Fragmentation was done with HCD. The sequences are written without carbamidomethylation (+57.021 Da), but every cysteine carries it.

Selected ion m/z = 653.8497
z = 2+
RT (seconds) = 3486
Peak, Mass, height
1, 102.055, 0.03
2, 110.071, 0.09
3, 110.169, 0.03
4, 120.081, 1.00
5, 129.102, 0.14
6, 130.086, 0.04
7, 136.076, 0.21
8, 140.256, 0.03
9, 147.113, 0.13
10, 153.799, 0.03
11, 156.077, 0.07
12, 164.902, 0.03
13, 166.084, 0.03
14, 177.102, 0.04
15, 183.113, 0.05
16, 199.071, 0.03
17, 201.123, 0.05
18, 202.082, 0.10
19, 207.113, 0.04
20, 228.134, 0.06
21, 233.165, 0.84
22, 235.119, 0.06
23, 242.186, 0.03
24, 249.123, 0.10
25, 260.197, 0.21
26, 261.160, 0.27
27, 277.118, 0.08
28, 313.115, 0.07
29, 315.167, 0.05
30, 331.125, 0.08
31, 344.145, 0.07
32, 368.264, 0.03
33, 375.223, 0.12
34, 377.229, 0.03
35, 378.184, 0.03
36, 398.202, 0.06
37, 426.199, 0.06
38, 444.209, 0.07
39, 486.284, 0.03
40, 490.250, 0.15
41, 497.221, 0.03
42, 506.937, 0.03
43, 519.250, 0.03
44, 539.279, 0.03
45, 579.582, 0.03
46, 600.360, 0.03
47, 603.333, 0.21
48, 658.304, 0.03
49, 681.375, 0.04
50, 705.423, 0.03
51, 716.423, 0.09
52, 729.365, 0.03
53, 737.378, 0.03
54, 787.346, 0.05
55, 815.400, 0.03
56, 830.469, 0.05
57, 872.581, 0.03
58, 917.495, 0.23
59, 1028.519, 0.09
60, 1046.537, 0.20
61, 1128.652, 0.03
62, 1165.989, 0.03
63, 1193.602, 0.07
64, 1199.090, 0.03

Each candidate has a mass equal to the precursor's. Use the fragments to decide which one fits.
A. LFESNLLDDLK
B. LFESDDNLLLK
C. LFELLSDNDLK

Choose A, LFESNLLDDLK.

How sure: 0.99
Fragment annotation:
- imm F, 120.08
- a_2, 233.17
- b_2, 261.16
- y_8, 917.50
- y_5, 603.33
- y_2, 260.20
- y_9, 1046.54
- y_4, 490.25
- y_1-H2O, 129.10
- y_1, 147.11
- y_3, 375.22
- SN internal, 202.08
- FE-CO internal, 249.12
- y_6, 716.42
- y_9-H2O, 1028.52
- ESN internal, 331.13
- FE internal, 277.12
- y_10, 1193.60
- LDD internal, 344.15
- ESN-H2O internal, 313.12
- ESNL internal, 444.21
- NL internal, 228.13
- SNL internal, 315.17
- y_7, 830.47
- y_1-NH3, 130.09
- y_2-H2O, 242.19
- imm E, 102.06